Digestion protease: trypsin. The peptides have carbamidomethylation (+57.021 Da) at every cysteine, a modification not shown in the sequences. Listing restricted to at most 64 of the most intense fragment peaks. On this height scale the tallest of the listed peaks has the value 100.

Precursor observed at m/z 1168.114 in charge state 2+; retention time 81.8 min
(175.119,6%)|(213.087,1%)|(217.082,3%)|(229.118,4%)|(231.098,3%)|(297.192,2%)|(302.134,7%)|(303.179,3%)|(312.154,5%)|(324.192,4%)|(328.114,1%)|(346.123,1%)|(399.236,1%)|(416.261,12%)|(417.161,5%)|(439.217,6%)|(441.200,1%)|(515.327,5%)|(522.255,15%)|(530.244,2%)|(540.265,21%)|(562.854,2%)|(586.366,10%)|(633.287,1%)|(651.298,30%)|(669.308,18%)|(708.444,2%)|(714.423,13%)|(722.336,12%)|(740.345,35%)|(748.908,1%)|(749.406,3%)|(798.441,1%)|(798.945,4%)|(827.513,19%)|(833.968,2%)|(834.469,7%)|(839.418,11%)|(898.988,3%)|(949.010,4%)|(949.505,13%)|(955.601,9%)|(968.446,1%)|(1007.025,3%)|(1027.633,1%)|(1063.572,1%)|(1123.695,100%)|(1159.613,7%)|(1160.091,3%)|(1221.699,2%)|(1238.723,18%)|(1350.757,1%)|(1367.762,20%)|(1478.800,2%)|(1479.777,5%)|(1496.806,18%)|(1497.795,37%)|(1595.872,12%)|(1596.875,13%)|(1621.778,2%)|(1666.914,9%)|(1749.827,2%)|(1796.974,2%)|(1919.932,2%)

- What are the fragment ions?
  175.119 y1; 213.087 int(DP); 217.082 int(DT); 229.118 int(LD); 231.098 int(TE); 297.192 int(PAK); 302.134 int(TEA); 303.179 y2; 324.192 b3; 328.114 int(DTE-H2O); 346.123 int(DTE); 399.236 y3-NH3; 416.261 y3; 417.161 int(DTEA); 439.217 b4; 515.327 y4; 522.255 b5-H2O; 540.265 b5; 586.366 y5; 651.298 b6-H2O; 669.308 b6; 714.423 y6; 722.336 b7-H2O; 740.345 b7; 748.908 y13²⁺; 798.441 y14²⁺; 827.513 y7; 833.968 y15²⁺; 839.418 b8; 949.010 y17²⁺; 955.601 y8; 968.446 b9; 1123.695 y10; 1221.699 y11-NH3; 1238.723 y11; 1367.762 y12; 1478.800 y13-H2O; 1479.777 y13-NH3; 1496.806 y13; 1595.872 y14; 1596.875 y14 13C; 1621.778 b15; 1666.914 y15

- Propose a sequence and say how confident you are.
  1. (-17.03)-QVLDTEAVEEDPAKLQAVLQR (confidence 0.99)

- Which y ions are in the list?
  y1, y2, y3, y4, y5, y6, y7, y8, y10, y11, y12, y13, y14, y15 and y17.

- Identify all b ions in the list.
  b3, b4, b5, b6, b7, b8, b9 and b15.

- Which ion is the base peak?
  That's y10 at m/z 1123.695, in other words the last 10 residues (PAKLQAVLQR), charge 1+.